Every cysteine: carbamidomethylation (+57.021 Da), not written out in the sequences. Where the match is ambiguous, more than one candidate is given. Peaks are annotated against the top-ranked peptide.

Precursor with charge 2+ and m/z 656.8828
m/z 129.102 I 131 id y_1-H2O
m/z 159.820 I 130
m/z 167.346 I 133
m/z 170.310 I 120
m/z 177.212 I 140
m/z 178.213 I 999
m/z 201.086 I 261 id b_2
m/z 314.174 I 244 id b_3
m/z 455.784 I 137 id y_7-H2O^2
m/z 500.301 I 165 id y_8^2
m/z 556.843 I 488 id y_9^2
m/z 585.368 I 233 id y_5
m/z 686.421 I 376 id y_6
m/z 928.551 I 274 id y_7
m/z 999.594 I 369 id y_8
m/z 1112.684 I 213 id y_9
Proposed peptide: AELAK[+114.0429]TPVNKK
Reliability: 0.99
Elemental formula: C57H101N17O18 | Theoretical neutral mass: 1311.7510 Da | Mass error: -0.0 ppm | Bonds covered: 5 of 10 | Protein match: DNA-dependent protein kinase catalytic subunit (PRKDC, P78527) | Protein positions: 3594-3604

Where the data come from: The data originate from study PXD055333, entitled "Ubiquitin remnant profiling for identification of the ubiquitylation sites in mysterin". The sample was sourced from Homo sapiens. Recorded for this sample: strain: HEK293T; material: cells; genotype: mysterin wild type overexpression; extract: K-ε-GG ubiquitin remnant peptide enrichment. Digest: trypsin. Tandem mass spectra were obtained on Orbitrap Fusion Lumos by means of HCD fragmentation.